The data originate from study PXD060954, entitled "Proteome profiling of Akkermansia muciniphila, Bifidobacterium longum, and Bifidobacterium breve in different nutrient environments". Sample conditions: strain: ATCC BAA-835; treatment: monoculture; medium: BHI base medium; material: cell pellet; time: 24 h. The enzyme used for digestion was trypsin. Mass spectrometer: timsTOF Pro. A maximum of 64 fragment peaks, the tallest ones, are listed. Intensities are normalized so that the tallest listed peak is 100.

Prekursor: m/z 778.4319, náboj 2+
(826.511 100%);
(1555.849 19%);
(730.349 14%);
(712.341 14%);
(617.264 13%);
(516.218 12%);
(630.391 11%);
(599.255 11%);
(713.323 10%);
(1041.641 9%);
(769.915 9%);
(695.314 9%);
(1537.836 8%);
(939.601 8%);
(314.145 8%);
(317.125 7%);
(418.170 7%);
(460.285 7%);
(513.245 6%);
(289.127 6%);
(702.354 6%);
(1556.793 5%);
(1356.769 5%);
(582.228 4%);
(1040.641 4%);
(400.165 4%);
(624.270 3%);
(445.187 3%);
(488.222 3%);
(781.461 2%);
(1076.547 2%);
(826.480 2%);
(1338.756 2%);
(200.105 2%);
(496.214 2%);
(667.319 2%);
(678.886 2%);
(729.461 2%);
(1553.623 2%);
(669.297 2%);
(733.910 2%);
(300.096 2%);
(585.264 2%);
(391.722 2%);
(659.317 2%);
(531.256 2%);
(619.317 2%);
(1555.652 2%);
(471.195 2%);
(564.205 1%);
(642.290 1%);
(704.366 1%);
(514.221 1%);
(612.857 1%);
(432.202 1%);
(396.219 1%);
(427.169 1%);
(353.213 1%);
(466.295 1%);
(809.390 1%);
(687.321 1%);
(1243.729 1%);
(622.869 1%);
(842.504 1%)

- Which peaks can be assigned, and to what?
  200.105 b2, 289.127 int. NW[Oxidation]-28, 314.145 b3, 317.125 int. NW[Oxidation], 418.170 int. NW[Oxidation]T, 460.285 y4, 488.222 a4, 516.218 b4, 531.256 int. NW[Oxidation]TI, 599.255 b5-18, 612.857 y11-18(2+), 617.264 b5, 630.391 y6, 678.886 y12(2+), 702.354 a6, 712.341 b6-18, 713.323 b6-17, 729.461 y7, 730.349 b6, 733.910 y13-18(2+), 769.915 precursor-17(2+), 809.390 b7-18, 826.511 y8, 939.601 y9, 1040.641 y10, 1338.756 y12-18, 1356.769 y12, 1555.849 precursor

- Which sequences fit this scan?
  AQNW[Oxidation]TIPVGITIAR
Reliability: fairly high